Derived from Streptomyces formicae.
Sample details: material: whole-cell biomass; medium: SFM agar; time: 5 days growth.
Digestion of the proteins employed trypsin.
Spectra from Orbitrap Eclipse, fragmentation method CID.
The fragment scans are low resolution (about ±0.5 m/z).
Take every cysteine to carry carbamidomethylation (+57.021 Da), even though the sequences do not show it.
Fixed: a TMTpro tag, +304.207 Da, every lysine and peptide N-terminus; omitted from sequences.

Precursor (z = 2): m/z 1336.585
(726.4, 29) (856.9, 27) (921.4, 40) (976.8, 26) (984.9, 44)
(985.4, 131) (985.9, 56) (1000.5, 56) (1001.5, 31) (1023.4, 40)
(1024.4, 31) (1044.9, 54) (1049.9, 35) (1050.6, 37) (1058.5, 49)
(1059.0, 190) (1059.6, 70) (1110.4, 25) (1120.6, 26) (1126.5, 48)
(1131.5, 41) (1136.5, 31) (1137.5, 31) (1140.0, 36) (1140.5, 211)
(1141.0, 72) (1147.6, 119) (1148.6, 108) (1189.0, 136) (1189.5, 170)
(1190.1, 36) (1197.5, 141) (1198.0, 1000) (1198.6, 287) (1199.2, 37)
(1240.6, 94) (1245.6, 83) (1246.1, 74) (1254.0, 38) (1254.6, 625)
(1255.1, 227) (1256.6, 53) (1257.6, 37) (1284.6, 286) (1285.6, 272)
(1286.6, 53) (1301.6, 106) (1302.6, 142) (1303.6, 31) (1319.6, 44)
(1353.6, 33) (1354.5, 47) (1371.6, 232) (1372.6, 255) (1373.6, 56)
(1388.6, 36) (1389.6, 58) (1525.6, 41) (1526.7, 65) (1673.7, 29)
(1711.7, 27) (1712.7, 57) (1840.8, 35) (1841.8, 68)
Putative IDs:
- CNFCNFHSPNEEQFYDLF | 0.99
Molecular formula: C114[13C]7H163N27[15N]2O36S2 | Calculated monoisotopic mass: 2671.1432 Da | Matched intensity: 25% | Bond coverage: 8 of 17 | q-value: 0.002 | Protein match: Radical SAM domain protein (KY5_6968c, A0A291QKE9) | Protein positions: 68-85 | Organism: Streptomyces formicae | Measured neutral mass: 2671.155 Da | Termini: one end was not made by the enzyme | Order not shown by the fragments: C1-F3, C4-N5, P9-E11, Q13-D16, L17-F18
Peak labels:
(726.4, 29)(b(3)) (856.9, 27)(n/a) (921.4, 40)(n/a) (976.8, 26)(n/a) (984.9, 44)(n/a)
(985.4, 131)(n/a) (985.9, 56)(n/a) (1000.5, 56)(b(5)) (1001.5, 31)(b(5) isotope) (1023.4, 40)(n/a)
(1024.4, 31)(n/a) (1044.9, 54)(n/a) (1049.9, 35)(n/a) (1050.6, 37)(n/a) (1058.5, 49)(n/a)
(1059.0, 190)(n/a) (1059.6, 70)(n/a) (1110.4, 25)(n/a) (1120.6, 26)(n/a) (1126.5, 48)(n/a)
(1131.5, 41)(n/a) (1136.5, 31)(n/a) (1137.5, 31)(n/a) (1140.0, 36)(n/a) (1140.5, 211)(n/a)
(1141.0, 72)(n/a) (1147.6, 119)(b(6)) (1148.6, 108)(b(6) isotope) (1189.0, 136)(n/a) (1189.5, 170)(n/a)
(1190.1, 36)(n/a) (1197.5, 141)(b(16)++) (1198.0, 1000)(n/a) (1198.6, 287)(n/a) (1199.2, 37)(n/a)
(1240.6, 94)(n/a) (1245.6, 83)(n/a) (1246.1, 74)(n/a) (1254.0, 38)(n/a) (1254.6, 625)(n/a)
(1255.1, 227)(n/a) (1256.6, 53)(a(7)) (1257.6, 37)(n/a) (1284.6, 286)(b(7)) (1285.6, 272)(b(7) isotope)
(1286.6, 53)(n/a) (1301.6, 106)(y(10)) (1302.6, 142)(n/a) (1303.6, 31)(n/a) (1319.6, 44)(n/a)
(1353.6, 33)(b(8)-H2O) (1354.5, 47)(b(8)-NH3) (1371.6, 232)(b(8)) (1372.6, 255)(n/a) (1373.6, 56)(n/a)
(1388.6, 36)(y(11)) (1389.6, 58)(n/a) (1525.6, 41)(y(12)) (1526.7, 65)(n/a) (1673.7, 29)(n/a)
(1711.7, 27)(b(11)) (1712.7, 57)(n/a) (1840.8, 35)(b(12)) (1841.8, 68)(n/a)